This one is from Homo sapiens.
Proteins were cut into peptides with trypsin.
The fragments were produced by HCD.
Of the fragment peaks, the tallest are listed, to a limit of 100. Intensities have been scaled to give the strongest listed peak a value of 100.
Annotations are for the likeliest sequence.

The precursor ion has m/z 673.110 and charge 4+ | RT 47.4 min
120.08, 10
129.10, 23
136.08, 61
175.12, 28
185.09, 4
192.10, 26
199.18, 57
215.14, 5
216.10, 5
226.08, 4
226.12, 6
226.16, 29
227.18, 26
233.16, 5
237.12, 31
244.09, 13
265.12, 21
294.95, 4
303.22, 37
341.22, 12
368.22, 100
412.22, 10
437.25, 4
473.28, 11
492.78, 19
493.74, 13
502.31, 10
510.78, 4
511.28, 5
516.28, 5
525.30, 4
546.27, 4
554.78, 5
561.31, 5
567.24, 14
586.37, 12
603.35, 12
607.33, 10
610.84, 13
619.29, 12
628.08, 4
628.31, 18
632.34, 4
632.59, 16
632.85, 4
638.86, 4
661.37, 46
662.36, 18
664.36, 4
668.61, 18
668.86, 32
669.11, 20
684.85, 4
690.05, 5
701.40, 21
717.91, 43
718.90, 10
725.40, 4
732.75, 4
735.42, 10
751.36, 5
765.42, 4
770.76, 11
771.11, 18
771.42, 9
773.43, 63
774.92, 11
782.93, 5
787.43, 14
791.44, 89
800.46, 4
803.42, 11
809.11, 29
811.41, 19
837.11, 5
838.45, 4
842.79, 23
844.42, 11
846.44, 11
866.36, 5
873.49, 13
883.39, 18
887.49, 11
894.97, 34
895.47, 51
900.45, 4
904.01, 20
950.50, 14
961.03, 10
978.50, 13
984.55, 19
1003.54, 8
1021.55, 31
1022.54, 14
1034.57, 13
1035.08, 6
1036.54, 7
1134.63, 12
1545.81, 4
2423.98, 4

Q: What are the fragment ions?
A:
ion	m/z
immonium F	120.08
immonium Y	136.08
y1	175.12
int(IT)	215.14
int(PK)	226.16
a2	237.12
b2	265.12
y2	303.22
y5++	368.22
y8++	510.78
y8++ iso1	511.28
b9-NH3++	546.27
b9++	554.78
int(FREK)	561.31
y10++	610.84
b10++	628.31
y21++++	632.34
y11++	661.37
prec-H2O++++	668.61
prec-NH3++++	668.86
prec-NH3++++ iso1	669.11
b11++	684.85
y17+++	690.05
y12++	717.91
y18+++	732.75
y5	735.42
y19+++	770.76
y13-NH3++	782.93
y13++	791.44
y20+++	809.11
y21+++	842.79
b7-NH3	866.36
b7	883.39
y15++	904.01
y16++	961.03
y8-NH3	1003.54
y17++	1034.57

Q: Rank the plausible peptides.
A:
1) YTDNKFNPKFITTVGIDFREKR: 99%